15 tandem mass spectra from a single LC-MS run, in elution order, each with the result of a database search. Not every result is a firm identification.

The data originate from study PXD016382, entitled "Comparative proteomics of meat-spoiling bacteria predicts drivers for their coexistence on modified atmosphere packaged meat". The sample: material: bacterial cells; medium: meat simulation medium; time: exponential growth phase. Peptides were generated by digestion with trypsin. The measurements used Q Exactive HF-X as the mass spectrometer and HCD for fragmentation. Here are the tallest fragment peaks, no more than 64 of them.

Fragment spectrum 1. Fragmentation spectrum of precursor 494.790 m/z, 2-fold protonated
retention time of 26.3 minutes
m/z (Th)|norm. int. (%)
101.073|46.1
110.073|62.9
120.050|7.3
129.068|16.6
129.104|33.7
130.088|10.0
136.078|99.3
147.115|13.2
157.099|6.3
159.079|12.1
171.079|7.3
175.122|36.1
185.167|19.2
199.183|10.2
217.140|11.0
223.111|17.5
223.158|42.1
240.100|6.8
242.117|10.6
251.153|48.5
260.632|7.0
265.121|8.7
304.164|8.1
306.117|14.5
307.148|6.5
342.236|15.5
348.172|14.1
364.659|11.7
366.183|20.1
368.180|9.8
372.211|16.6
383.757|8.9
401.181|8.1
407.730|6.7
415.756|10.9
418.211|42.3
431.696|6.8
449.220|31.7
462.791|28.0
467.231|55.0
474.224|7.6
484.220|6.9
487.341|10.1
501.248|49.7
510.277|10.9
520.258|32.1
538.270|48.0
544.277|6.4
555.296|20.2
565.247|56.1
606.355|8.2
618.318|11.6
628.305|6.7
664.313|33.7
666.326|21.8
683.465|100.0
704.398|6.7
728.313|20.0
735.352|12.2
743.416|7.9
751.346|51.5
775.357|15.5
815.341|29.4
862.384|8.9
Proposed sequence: TGM[Oxidation]PVALKR
Probability correct: 90%
Alternative assignments: nothing close
Cleavages seen: 4 of 8
Marked peaks: 159.079 is b2, 175.122 is y1, 242.117 is b3-CH4SO, 306.117 is b3, 342.236 is y6++, 383.757 is y7-CH4SO++, 407.730 is b8++, 415.756 is y7++, 462.791 is p-CH4SO++, 487.341 is y4, 683.465 is y6

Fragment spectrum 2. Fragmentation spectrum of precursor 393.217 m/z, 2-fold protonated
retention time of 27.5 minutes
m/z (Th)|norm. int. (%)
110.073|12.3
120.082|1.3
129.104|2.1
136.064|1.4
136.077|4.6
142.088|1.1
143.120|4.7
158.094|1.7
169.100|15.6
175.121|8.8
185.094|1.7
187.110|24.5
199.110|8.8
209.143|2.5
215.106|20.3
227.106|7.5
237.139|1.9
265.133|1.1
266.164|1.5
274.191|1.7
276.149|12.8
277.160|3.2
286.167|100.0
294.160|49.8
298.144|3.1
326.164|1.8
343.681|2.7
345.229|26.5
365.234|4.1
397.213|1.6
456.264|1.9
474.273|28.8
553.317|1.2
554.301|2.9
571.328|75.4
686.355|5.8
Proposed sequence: VDPEAVR
Probability correct: 99%
Alternative assignments: nothing close
Cleavages seen: 6 of 6
Marked peaks: 158.094 is y1-NH3, 175.121 is y1, 187.110 is a2, 199.110 is internal PE-CO, 215.106 is b2, 227.106 is internal PE, 274.191 is y2, 277.160 is y5-H2O++, 286.167 is y5++, 298.144 is internal PEA, 343.681 is y6++, 345.229 is y3, 397.213 is internal PEAV, 456.264 is y4-H2O, 474.273 is y4, 553.317 is y5-H2O, 554.301 is y5-NH3, 571.328 is y5, 686.355 is y6

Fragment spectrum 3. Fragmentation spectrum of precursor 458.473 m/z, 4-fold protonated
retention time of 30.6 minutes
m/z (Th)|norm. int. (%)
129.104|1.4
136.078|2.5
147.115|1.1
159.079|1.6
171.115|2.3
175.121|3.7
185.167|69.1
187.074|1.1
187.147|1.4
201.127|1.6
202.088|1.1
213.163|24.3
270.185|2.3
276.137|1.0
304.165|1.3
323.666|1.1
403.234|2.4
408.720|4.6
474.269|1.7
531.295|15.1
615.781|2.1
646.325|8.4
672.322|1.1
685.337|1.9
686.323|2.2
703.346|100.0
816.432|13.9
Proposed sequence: TGEVTISGHEYNHMQK
Probability correct: 90%
Alternative assignments: nothing close
Cleavages seen: 4 of 15
Marked peaks: 136.078 is Y immonium, 147.115 is y1, 159.079 is b2, 615.781 is y10++, 672.322 is y11++

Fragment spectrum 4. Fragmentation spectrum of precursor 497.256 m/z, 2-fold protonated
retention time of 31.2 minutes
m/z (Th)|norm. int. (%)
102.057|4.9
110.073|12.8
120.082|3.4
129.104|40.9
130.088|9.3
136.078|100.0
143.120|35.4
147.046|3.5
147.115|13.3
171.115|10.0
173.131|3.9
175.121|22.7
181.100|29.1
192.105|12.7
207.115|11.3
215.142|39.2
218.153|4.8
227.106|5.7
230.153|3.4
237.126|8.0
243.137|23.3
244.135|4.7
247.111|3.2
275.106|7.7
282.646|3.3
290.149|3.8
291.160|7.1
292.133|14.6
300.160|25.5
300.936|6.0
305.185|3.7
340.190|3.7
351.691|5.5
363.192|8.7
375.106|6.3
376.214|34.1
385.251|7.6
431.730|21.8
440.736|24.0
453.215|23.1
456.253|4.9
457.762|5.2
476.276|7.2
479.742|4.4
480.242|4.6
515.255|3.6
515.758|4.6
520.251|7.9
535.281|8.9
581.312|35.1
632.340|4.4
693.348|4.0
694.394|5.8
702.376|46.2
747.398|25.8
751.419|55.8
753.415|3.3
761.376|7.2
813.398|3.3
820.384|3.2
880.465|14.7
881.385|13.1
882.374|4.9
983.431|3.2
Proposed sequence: YQPELSEK
Probability correct: 98%
Alternative assignments: nothing close
Cleavages seen: 4 of 7
Marked peaks: 102.057 is E immonium, 129.104 is y1-H2O, 130.088 is y1-NH3, 136.078 is Y immonium, 147.115 is y1, 275.106 is b2-NH3, 292.133 is b2, 340.190 is internal PEL, 351.691 is y6++, 363.192 is y3, 476.276 is y4, 702.376 is y6
Another precursor seems to contribute: LEGIKYDR, charge 2, m/z 497.28; its peaks: 175.121 is y1, 243.137 is b2, 290.149 is y2, 300.160 is b3, 453.215 is y3, 581.312 is y4, 694.394 is y5, 751.419 is y6, 880.465 is y7

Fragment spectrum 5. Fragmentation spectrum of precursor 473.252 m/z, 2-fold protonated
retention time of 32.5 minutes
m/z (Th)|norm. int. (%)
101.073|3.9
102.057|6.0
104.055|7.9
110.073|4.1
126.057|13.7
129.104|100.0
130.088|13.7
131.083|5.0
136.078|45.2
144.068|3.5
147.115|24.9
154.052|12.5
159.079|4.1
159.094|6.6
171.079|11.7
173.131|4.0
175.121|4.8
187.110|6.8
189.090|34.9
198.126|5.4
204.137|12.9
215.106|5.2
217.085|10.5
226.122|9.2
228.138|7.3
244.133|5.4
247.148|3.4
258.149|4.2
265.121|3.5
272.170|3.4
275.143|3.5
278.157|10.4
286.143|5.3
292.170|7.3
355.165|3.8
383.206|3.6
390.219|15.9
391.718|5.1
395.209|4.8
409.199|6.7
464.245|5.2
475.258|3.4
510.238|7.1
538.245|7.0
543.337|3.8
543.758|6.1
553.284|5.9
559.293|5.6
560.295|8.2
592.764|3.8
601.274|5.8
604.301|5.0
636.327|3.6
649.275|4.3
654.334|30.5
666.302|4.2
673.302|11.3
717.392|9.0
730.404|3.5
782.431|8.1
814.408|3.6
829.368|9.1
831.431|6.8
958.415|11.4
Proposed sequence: YKTYWGK
Probability correct: 99%
Alternative assignments: nothing close
Cleavages seen: 6 of 6
Marked peaks: 129.104 is y1-H2O, 130.088 is y1-NH3, 136.078 is Y immonium, 147.115 is y1, 159.094 is W immonium, 187.110 is y2-NH3, 204.137 is y2, 275.143 is b2-NH3, 292.170 is b2, 383.206 is y6-NH3++, 390.219 is y3, 391.718 is y6++, 464.245 is p-H2O++, 553.284 is y4, 636.327 is y5-H2O, 654.334 is y5, 782.431 is y6
Another precursor seems to contribute: SENKEYQEMMK, charge 3, m/z 472.88; its peaks: 217.085 is b2, 278.157 is y2, 409.199 is y3, 538.245 is y4, 666.302 is y5, 829.368 is y6, 958.415 is y7

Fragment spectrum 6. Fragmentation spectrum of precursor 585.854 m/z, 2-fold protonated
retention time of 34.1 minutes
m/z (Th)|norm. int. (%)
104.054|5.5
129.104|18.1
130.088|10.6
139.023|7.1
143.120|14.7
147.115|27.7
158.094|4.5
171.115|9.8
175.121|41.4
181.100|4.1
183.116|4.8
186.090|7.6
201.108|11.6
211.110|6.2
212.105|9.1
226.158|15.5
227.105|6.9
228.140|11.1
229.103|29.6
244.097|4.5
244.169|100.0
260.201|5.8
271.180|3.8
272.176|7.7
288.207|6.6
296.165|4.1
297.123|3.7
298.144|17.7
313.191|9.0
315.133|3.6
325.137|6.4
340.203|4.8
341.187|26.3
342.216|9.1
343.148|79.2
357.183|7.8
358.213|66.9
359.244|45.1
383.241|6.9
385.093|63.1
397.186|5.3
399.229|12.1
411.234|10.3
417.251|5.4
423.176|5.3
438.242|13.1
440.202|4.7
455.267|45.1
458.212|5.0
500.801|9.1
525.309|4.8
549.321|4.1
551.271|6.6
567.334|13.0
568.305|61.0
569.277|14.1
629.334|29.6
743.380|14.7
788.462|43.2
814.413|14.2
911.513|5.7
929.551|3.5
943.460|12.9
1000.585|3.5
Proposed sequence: GLANNKVDVIK
Probability correct: 90%
Alternative assignments: nothing close
Cleavages seen: 4 of 10
Marked peaks: 129.104 is y1-H2O, 130.088 is y1-NH3, 143.120 is a2, 147.115 is y1, 171.115 is b2, 260.201 is y2, 340.203 is b7-H2O++, 500.801 is y9++, 911.513 is b9, 929.551 is y8, 1000.585 is y9
Another precursor seems to contribute: LNEANPDELR, charge 2, m/z 585.80; its peaks: 175.121 is y1, 228.140 is b2, 288.207 is y2, 357.183 is b3, 417.251 is y3, 629.334 is y5, 743.380 is y6, 814.413 is y7, 943.460 is y8

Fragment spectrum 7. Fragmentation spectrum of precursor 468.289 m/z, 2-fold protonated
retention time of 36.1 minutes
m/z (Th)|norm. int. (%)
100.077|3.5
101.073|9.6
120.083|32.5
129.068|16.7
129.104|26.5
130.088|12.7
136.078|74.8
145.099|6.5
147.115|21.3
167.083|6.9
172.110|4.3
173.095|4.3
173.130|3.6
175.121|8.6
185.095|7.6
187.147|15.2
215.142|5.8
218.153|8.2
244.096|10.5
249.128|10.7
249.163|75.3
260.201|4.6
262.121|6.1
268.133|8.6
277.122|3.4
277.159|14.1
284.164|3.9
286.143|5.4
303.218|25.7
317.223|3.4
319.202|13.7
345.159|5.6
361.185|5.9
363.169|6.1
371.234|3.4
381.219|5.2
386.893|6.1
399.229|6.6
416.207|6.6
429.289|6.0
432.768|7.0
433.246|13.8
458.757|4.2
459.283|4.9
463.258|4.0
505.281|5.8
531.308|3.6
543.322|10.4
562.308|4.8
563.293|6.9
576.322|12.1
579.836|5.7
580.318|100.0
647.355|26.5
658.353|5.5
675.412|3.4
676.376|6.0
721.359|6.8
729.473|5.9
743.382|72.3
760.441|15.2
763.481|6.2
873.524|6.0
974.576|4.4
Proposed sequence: ATDKFILK
Probability correct: 90%
Alternative assignments: nothing close
Cleavages seen: 5 of 7
Marked peaks: 120.083 is F immonium, 129.104 is y1-H2O, 130.088 is y1-NH3, 145.099 is a2, 147.115 is y1, 173.095 is b2, 260.201 is y2, 432.768 is y7++, 459.283 is p-H2O++, 563.293 is b5, 676.376 is b6, 763.481 is y6

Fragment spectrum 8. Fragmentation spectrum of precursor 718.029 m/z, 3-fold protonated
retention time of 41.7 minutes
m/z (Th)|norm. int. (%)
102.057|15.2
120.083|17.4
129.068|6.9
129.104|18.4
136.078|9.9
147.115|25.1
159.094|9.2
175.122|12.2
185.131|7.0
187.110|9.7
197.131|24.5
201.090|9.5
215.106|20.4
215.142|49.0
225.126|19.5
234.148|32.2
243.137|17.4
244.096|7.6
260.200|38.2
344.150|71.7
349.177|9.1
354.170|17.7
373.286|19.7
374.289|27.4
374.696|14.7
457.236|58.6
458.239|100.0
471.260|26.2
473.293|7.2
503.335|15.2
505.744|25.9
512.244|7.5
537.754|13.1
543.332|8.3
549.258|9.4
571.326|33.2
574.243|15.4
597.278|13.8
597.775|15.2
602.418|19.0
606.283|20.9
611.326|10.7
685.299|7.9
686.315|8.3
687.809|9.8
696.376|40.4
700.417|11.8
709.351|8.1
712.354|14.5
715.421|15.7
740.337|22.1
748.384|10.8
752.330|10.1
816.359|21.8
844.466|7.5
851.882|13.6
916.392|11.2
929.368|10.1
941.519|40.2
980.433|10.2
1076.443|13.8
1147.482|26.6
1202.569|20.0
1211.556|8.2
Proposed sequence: RPIEDHFDSNPELEANLR
Probability correct: 90%
Alternative assignments: nothing close
Cleavages seen: 9 of 17
Marked peaks: 102.057 is E immonium, 120.083 is F immonium, 175.122 is y1, 374.696 is b6++, 471.260 is y8++, 473.293 is y4, 505.744 is b8++, 549.258 is b9++, 597.278 is b10-H2O++, 597.775 is b10-NH3++, 606.283 is b10++, 611.326 is b5, 712.354 is p-NH3+++, 715.421 is y6, 748.384 is b6, 844.466 is y7, 941.519 is y8, 1211.556 is b10

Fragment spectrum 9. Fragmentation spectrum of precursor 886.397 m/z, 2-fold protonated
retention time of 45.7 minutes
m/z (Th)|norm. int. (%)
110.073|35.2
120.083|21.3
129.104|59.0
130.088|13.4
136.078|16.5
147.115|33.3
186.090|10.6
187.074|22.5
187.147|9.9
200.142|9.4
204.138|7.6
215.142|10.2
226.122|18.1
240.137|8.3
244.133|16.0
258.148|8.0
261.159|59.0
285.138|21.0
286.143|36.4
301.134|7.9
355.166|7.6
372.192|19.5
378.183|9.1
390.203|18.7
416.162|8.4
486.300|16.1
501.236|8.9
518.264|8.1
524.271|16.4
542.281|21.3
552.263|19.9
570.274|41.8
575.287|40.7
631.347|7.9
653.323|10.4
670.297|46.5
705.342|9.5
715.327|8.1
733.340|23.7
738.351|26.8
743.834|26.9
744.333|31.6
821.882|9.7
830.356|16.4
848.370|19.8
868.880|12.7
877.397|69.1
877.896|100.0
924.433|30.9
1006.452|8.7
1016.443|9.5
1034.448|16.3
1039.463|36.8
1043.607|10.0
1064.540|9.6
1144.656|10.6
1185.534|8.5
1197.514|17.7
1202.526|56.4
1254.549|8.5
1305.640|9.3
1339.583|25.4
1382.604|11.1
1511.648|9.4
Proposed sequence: EGVFHYDWYGQENK
Probability correct: 99%
Alternative assignments: nothing close
Cleavages seen: 13 of 13
Marked peaks: 110.073 is H immonium, 120.083 is F immonium, 129.104 is y1-H2O, 130.088 is y1-NH3, 136.078 is Y immonium, 147.115 is y1, 186.090 is internal GQ, 187.074 is b2, 244.133 is y2-NH3, 258.148 is a3, 261.159 is y2, 285.138 is internal FH, 286.143 is b3, 301.134 is internal HY, 372.192 is y3-H2O, 390.203 is y3, 416.162 is internal HYD, 501.236 is y4-NH3, 518.264 is y4, 542.281 is a5, 552.263 is b5-H2O, 570.274 is b5, 575.287 is y5, 670.297 is y10++, 705.342 is a6, 715.327 is b6-H2O, 733.340 is b6, 738.351 is y6, 743.834 is y11++, 744.333 is y11++ M+1, 821.882 is y13++, 830.356 is b7-H2O, 848.370 is b7, 877.397 is p-H2O++, 877.896 is p-NH3++, 924.433 is y7, 1006.452 is a8, 1016.443 is b8-H2O, 1034.448 is b8, 1039.463 is y8, 1197.514 is b9, 1202.526 is y9, 1254.549 is b10, 1339.583 is y10, 1382.604 is b11, 1511.648 is b12

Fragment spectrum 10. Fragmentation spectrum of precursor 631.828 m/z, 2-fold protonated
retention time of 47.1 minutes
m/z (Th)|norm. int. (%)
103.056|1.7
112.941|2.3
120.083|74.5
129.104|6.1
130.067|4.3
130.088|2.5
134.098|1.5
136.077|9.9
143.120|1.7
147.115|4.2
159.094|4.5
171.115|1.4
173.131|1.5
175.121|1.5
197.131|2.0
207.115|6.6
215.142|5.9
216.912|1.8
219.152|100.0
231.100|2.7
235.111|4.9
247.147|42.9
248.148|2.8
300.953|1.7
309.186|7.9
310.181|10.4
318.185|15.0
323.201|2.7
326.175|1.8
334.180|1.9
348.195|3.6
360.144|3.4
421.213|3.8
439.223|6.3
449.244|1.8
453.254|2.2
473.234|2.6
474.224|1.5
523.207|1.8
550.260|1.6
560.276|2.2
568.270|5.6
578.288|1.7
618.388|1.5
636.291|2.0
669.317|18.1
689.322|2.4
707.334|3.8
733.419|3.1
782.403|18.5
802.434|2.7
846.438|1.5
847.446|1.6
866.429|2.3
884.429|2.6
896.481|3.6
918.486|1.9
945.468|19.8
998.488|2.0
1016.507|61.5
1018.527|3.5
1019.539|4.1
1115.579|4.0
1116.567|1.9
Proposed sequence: FVAYLTEEYK
Probability correct: 99%
Alternative assignments: nothing close
Cleavages seen: 9 of 9
Marked peaks: 120.083 is F immonium, 129.104 is y1-H2O, 130.088 is y1-NH3, 136.077 is Y immonium, 143.120 is internal VA-CO, 147.115 is y1, 171.115 is internal VA, 197.131 is internal LT-H2O, 207.115 is internal AY-CO, 215.142 is internal LT, 219.152 is a2, 231.100 is internal TE, 235.111 is internal AY, 247.147 is b2, 310.181 is y2, 318.185 is b3, 334.180 is internal VAY, 348.195 is internal AYL, 360.144 is internal TEE, 421.213 is y3-H2O, 439.223 is y3, 449.244 is internal AYLT, 473.234 is y7++, 523.207 is internal TEEY, 550.260 is y4-H2O, 568.270 is y4, 669.317 is y5, 782.403 is y6, 945.468 is y7, 998.488 is y8-H2O, 1016.507 is y8, 1115.579 is y9

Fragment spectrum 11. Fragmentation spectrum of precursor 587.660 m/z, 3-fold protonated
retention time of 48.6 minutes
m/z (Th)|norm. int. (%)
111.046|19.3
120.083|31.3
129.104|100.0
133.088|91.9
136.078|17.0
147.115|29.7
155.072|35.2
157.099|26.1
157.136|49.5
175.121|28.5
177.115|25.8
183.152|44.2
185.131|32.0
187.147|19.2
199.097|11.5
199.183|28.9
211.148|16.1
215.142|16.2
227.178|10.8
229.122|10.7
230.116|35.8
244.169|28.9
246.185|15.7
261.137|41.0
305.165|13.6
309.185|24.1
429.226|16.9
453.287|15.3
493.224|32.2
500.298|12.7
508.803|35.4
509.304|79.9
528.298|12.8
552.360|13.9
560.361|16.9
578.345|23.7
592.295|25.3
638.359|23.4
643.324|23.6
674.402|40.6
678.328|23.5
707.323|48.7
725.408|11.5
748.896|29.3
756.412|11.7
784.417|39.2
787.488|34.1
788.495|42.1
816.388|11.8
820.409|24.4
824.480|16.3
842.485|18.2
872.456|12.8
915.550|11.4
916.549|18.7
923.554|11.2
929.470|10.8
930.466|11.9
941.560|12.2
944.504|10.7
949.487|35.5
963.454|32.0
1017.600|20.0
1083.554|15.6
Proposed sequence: EFIKPGAVVIDVGM[Oxidation]NR
Probability correct: 90%
Alternative assignments: nothing close
Cleavages seen: 6 of 15
Marked peaks: 120.083 is F immonium, 175.121 is y1, 429.226 is y4-CH4SO, 493.224 is y4, 500.298 is b4-H2O, 528.298 is y5-CH4SO, 592.295 is y5, 643.324 is y6-CH4SO, 707.323 is y6, 725.408 is b7-H2O, 756.412 is y7-CH4SO, 820.409 is y7, 824.480 is b8-H2O, 842.485 is b8, 923.554 is b9-H2O, 941.560 is b9

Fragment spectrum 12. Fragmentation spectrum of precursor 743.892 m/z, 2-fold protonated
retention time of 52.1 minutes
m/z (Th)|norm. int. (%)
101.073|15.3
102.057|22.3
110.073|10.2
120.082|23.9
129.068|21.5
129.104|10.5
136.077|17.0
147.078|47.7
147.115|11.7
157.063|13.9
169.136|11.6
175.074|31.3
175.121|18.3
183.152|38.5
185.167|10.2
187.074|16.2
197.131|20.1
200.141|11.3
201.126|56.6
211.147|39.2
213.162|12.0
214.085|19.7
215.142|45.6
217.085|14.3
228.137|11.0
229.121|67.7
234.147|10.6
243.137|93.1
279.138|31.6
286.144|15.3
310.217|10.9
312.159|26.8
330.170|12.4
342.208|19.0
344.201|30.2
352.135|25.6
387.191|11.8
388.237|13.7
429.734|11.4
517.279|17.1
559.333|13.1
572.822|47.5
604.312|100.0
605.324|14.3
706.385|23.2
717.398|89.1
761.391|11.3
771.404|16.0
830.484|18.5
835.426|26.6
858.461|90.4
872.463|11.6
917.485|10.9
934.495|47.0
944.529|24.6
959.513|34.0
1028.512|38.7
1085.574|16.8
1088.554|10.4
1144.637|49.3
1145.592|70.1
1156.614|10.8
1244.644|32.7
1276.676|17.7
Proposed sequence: IEVGETPLEC[Carbamidomethyl]ALR
Probability correct: 99%
Alternative assignments: nothing close
Cleavages seen: 6 of 12
Marked peaks: 102.057 is E immonium, 175.121 is y1, 215.142 is a2, 243.137 is b2, 286.144 is internal EVG, 342.208 is b3, 387.191 is internal VGET, 429.734 is y7++, 858.461 is y7, 959.513 is y8, 1088.554 is y9, 1244.644 is y11
Another precursor seems to contribute: DTLAGGVYFASAVSK, charge 2, m/z 743.39; its peaks: 147.115 is y1, 217.085 is b2, 234.147 is y2, 330.170 is b3, 872.463 is y8, 1085.574 is y11, 1156.614 is y12

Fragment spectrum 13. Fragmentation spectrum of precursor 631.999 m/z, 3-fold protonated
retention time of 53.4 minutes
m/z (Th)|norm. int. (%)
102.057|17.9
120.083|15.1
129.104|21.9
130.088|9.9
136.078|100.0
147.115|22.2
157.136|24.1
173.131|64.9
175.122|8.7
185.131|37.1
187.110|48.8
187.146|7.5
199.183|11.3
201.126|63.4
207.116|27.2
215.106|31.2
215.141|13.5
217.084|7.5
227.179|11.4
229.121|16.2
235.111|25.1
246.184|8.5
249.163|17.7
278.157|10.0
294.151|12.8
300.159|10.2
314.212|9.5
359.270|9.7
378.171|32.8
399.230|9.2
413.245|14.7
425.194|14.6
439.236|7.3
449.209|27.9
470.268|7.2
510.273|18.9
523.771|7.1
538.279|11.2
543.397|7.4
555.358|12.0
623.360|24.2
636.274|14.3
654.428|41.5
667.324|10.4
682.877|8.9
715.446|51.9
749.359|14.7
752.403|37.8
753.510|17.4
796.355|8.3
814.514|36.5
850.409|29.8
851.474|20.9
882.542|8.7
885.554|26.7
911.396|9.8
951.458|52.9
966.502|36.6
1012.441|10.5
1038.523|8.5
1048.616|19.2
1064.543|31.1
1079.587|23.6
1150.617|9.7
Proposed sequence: KLIEAVVETDEELMM[Oxidation]K
Probability correct: 60%
Alternative assignments: KLIEAVVETDEELM[Oxidation]MK, probability 25%
Marked peaks (first sequence): 102.057 is E immonium, 129.104 is y1-H2O, 130.088 is y1-NH3, 147.115 is y1, 294.151 is y2, 425.194 is y3, 538.279 is y4, 555.358 is b5, 654.428 is b6, 667.324 is y5, 882.542 is b8, 911.396 is y7, 1012.441 is y8
Another precursor seems to contribute: SLLTTLNEDMK, charge 2, m/z 632.84; its peaks: 201.126 is b2, 278.157 is y2, 314.212 is b3, 636.274 is y5, 749.359 is y6, 850.409 is y7, 951.458 is y8, 1064.543 is y9

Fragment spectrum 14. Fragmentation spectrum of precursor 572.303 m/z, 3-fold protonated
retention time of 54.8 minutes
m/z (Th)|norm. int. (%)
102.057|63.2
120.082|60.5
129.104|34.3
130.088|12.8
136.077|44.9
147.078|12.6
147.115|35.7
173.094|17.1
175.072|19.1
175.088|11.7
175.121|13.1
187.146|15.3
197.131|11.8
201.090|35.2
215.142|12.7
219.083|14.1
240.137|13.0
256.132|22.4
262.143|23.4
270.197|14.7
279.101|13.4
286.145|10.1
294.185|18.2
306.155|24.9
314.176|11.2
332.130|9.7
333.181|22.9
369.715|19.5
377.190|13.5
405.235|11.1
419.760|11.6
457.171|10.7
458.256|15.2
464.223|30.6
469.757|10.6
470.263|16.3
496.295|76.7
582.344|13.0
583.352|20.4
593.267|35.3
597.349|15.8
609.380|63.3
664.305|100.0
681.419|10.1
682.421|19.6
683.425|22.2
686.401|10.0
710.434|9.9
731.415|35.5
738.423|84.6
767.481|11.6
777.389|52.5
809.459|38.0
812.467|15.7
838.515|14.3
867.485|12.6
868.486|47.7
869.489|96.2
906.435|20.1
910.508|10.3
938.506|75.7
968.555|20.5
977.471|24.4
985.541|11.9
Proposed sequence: RIPEIEAEIAEMADK
Probability correct: 99%
Alternative assignments: nothing close
Cleavages seen: 12 of 14
Marked peaks: 102.057 is E immonium, 129.104 is y1-H2O, 130.088 is y1-NH3, 147.115 is y1, 173.094 is internal EA-CO, 175.121 is b3-H2O++, 201.090 is internal EA, 240.137 is b4-NH3++, 262.143 is y2, 270.197 is b2, 314.176 is internal IEA, 332.130 is internal AEM, 333.181 is y3, 369.715 is b6++, 405.235 is b7++, 464.223 is y4, 469.757 is b8++, 496.295 is b4, 593.267 is y5, 609.380 is b5, 664.305 is y6, 738.423 is b6, 777.389 is y7, 809.459 is b7, 906.435 is y8, 910.508 is a8, 938.506 is b8, 977.471 is y9

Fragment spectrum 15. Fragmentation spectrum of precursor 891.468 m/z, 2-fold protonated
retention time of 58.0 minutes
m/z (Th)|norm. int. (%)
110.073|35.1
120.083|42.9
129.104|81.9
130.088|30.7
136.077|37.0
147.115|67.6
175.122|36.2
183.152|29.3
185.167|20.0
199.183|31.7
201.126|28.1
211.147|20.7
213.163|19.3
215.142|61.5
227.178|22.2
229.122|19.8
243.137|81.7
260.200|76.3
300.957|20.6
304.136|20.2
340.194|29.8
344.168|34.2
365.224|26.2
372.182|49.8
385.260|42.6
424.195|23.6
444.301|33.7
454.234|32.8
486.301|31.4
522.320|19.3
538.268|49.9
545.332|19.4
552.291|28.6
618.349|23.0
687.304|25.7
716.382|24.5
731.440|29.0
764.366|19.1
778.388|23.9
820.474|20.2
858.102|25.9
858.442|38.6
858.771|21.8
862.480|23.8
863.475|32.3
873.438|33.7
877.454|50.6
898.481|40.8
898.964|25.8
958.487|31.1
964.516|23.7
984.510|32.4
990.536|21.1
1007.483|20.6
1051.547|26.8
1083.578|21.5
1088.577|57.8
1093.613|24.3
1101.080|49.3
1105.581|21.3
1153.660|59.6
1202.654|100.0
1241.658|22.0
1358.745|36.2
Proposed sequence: YLM[Oxidation]GVGSADSLIDGVIR
Probability correct: 90%
Alternative assignments: nothing close
Cleavages seen: 4 of 16
Marked peaks: 136.077 is Y immonium, 175.122 is y1, 424.195 is b3, 444.301 is y4, 1202.654 is y12, 1358.745 is y14